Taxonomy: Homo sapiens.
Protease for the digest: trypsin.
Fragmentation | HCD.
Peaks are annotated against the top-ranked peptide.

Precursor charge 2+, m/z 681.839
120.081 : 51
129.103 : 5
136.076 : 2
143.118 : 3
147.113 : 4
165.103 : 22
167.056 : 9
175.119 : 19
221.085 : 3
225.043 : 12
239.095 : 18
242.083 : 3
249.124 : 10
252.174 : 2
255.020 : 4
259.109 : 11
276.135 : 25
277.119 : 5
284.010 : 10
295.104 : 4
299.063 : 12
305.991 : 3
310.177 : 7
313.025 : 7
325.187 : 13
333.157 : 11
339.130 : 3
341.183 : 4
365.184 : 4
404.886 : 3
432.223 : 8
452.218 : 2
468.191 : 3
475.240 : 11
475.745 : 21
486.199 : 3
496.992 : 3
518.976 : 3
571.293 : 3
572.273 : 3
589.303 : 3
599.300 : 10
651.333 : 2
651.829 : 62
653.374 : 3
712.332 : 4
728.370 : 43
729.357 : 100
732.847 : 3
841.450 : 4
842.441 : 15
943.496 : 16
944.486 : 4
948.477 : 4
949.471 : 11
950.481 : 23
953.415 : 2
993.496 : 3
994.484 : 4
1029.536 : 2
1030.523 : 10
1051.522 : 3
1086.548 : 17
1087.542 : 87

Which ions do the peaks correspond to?
y1+ 175.119; y4+ 432.223; y7+ 729.357; y7++ 365.184; y8+ 842.441; y9+ 943.496; y10+ 1030.523; y11+ 1087.542; b2+ 276.135; b3+ 333.157; y7-NH3+ 712.332; y12-H2O++ 599.300; b2-NH3+ 259.109; imm F 120.081

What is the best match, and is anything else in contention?
FQGSTLPAEAAN[Deamidated]R, 0.99

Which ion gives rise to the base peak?
mz=729.357; ion=y7+; description=the last 7 residues (PAEAANR), charge 1+

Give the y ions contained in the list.
y1, y4, y7, y8, y9, y10 and y11.